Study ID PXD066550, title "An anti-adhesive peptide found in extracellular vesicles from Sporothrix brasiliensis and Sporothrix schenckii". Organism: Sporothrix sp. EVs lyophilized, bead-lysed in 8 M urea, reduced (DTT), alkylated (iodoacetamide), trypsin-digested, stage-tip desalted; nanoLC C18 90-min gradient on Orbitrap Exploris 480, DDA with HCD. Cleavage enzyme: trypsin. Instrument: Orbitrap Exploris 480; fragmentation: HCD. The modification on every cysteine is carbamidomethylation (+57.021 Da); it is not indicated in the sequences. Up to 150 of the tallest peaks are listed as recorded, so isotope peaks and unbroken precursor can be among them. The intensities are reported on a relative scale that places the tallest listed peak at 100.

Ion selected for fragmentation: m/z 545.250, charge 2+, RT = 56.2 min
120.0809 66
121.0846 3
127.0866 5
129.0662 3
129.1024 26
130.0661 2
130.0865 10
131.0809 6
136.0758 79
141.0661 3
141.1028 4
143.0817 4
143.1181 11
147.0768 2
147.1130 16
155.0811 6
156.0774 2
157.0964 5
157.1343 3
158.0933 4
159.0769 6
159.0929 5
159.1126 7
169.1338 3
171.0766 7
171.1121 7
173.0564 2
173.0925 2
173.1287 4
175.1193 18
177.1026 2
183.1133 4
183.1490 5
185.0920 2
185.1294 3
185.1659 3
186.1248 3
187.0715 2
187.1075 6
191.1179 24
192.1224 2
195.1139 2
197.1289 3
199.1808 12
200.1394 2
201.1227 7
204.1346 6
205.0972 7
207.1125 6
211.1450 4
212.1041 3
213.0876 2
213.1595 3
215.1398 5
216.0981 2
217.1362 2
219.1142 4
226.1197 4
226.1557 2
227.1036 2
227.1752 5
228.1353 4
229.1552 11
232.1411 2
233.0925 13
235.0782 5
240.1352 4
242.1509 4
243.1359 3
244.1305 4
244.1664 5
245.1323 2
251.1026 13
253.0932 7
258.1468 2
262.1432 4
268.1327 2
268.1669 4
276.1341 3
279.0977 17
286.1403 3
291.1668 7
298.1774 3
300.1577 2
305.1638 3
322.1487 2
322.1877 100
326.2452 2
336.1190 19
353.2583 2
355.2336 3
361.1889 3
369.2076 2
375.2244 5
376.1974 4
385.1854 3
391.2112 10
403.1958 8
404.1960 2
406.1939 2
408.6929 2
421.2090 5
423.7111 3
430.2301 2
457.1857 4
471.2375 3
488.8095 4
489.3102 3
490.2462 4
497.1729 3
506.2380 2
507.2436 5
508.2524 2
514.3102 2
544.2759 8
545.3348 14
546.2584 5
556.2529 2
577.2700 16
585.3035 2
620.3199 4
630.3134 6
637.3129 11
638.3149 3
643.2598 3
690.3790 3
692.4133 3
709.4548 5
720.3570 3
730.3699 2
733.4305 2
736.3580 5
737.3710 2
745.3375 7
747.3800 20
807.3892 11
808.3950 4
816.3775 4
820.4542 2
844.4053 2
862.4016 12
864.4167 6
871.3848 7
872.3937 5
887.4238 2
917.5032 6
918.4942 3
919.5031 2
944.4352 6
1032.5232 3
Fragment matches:
- y1, 147.1130
- y2, 262.1432
- y3, 375.2244
- y4, 490.2462
- y5, 637.3129
- y7, 871.3848
- b2, 219.1142
- y1-H2O, 129.1024
- y1-NH3, 130.0865
- y2-H2O, 244.1305
- y6-CH4SO, 720.3570
- y7-CH4SO, 807.3892
- a2, 191.1179
- immonium F, 120.0809
- immonium F+i, 121.0846
- a2+i, 192.1224
- y5+i, 638.3149
- y7-CH4SO+i, 808.3950
- y7+i, 872.3937
Best hit: AFSM[+15.9949]FDIDK, 99%
Modifications: oxidation on M4 | Share of listed intensity explained: 21% | Bond coverage: 6 of 8 | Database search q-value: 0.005